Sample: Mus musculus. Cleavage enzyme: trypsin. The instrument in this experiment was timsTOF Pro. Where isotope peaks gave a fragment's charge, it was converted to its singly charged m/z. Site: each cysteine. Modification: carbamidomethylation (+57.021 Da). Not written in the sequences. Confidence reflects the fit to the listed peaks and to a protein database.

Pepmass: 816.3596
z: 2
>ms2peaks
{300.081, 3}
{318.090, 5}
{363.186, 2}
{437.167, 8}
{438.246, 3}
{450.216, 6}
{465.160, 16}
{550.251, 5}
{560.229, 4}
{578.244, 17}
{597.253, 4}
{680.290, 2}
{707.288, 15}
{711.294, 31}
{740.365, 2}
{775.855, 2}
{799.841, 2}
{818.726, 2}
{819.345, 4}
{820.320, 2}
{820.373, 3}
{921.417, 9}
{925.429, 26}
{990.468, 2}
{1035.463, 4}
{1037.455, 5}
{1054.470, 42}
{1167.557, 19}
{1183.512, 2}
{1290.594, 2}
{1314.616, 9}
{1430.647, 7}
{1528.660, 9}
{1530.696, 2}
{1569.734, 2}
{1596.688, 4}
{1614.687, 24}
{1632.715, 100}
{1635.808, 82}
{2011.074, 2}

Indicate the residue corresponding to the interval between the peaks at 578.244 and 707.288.
Difference 129.044, in line with glutamate (E) (residue mass 129.043).

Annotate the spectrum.
363.186 y3, 450.216 y4, 597.253 y5, 711.294 y6, 925.429 y7, 1054.470 y8, 1167.557 y9, 1314.616 y10, 318.090 b3, 465.160 b4, 578.244 b5, 707.288 b6, 921.417 b7, 1035.463 b8, 990.468 y8-CH4SO, 1037.455 y8-NH3, 300.081 b3-H2O, 560.229 b5-H2O, 437.167 a4, 550.251 a5

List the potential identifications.
* DSDFLEK(+86.04)NM(+15.99)STDK	90%

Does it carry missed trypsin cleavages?
Zero missed sites.

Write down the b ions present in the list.
b3, b4, b5, b6, b7 and b8.

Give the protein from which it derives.
Acyl-coenzyme A diphosphatase NUDT19 (Nudt19, P11930), residues 294 to 306.

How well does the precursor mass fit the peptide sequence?
Referenced to the computed m/z of 816.3589, the error is +0.9 ppm.